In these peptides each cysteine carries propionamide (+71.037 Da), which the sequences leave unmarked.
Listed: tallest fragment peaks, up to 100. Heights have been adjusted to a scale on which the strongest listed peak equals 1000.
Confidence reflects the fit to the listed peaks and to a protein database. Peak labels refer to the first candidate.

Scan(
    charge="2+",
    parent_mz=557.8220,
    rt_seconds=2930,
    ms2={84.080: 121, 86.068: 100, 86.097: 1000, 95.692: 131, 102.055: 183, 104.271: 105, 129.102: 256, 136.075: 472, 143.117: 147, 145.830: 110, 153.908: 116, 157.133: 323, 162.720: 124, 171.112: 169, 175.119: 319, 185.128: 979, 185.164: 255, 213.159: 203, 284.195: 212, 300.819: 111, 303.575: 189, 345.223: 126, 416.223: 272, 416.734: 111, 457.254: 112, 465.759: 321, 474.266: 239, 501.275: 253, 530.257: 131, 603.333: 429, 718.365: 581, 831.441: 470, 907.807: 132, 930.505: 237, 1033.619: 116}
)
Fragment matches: y1+ +R = 175.119; y4+ +WNK = 603.333; y5+ +D = 718.365; y6+ +L = 831.441; y6++ = 416.223; y7+ +V = 930.505; y7++ = 465.759; y8++ +A = 501.275; b2+ +LA = 185.128; b3+ +V = 284.195; y7-NH3++ = 457.254; a2+ = 157.133; int AV-CO = 143.117; int AV = 171.112; int VL-CO = 185.164; int VL = 213.159; K-NH3 immonium = 84.080; L/I immonium = 86.097
Peptide matches: {"LAVLDWNKR": "firm"}
PTMs: none | Chemical formula: C51H83N15O13 | Calculated monoisotopic mass: 1113.6295 Da | Precursor error: -0.0 ppm | Matched intensity: 70% | Bonds covered: 6 of 8 | Protein: Thialysine N-epsilon-acetyltransferase (SAT2, Q7PCJ8) | Observed mass: 1113.629 Da

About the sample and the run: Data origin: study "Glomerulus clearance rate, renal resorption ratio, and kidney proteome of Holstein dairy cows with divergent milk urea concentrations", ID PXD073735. The sample was obtained from Bos taurus. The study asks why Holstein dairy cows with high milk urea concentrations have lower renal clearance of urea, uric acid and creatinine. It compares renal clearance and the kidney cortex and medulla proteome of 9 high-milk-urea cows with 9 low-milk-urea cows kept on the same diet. Recorded for this sample: strain: German Holstein; material: kidney cortex and medulla; medium: total mixed ration, 15% crude protein. Enzyme used for proteolysis: trypsin. The mass spectrometer used for acquisition was Q Exactive HF.